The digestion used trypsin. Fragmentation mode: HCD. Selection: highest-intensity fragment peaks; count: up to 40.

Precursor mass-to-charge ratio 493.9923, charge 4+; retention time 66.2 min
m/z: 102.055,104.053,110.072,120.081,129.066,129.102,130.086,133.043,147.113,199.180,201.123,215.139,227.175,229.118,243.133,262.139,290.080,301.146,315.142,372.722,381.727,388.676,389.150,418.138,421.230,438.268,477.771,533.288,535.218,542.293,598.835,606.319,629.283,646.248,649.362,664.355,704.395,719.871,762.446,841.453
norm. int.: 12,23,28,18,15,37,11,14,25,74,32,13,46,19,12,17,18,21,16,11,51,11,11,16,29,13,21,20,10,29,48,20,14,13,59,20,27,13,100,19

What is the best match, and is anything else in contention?
VEC[Carbamidomethyl]EQMLEIHSQVKDK (secure)

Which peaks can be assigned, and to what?
102.055 -> imm. E, 104.053 -> imm. M, 110.072 -> imm. H, 129.102 -> y1-18, 130.086 -> y1-17, 133.043 -> imm. C(cam), 147.113 -> y1, 201.123 -> a2, 215.139 -> int(LE-28), 229.118 -> b2, 243.133 -> int(LE), 262.139 -> y2, 290.080 -> int(EC[Carbamidomethyl]), 389.150 -> b3, 418.138 -> int(C[Carbamidomethyl]EQ), 421.230 -> y7^2, 477.771 -> y8^2, 533.288 -> y9-18^2, 542.293 -> y9^2, 598.835 -> y10^2, 646.248 -> b5, 664.355 -> y11^2, 704.395 -> y6, 719.871 -> y12-17^2, 841.453 -> y7

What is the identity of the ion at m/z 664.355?
You are looking at y11^2 at m/z 664.355, which corresponds to the last 11 residues (MLEIHSQVKDK), charge 2+.

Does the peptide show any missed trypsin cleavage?
The missed-cleavage count is 1, with no cut after K14.

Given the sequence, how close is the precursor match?
Using the theoretical m/z of 493.9921, one obtains an error of +0.4 ppm.

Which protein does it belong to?
Spermatogenesis-associated protein 2 (SPATA2, Q9UM82), residues 171 to 186.